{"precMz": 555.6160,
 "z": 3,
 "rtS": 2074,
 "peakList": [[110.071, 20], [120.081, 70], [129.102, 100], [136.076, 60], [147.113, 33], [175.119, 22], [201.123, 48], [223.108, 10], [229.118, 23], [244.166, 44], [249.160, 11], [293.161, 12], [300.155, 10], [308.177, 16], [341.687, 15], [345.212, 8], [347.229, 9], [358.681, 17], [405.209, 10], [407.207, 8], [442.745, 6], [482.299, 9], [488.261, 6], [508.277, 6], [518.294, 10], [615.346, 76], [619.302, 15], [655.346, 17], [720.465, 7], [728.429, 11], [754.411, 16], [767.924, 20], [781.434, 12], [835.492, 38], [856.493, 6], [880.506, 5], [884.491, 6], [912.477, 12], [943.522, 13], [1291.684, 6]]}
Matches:
1) DLAYC[+57.0215]VSQLPLTER [near certain]
Modified residues: carbamidomethylation on C5
Molecular formula: C72H117N19O24S
Theoretical neutral mass: 1663.8240 Da
Precursor mass error: +1.3 ppm
Explained intensity: 36%
Cleavages seen: 9 of 13
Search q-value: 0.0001
Species: Homo sapiens
Measured neutral mass: 1663.826 Da
Order not fixed by the main ion series: D1-L2, Y4-V6, T12-E13
Peak labels: y1+ at 175.119 | y3+ at 405.209 | y4+ at 518.294 | y5+ at 615.346 | y5++ at 308.177 | y6+ at 728.429 | y7+ at 856.493 | y8+ at 943.522 | b2+ at 229.118 | b3+ at 300.155 | a2+ at 201.123 | immonium Y at 136.076

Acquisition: The sample was sourced from Homo sapiens. Peptides were produced with trypsin as the protease. The peptide ions were fragmented by HCD.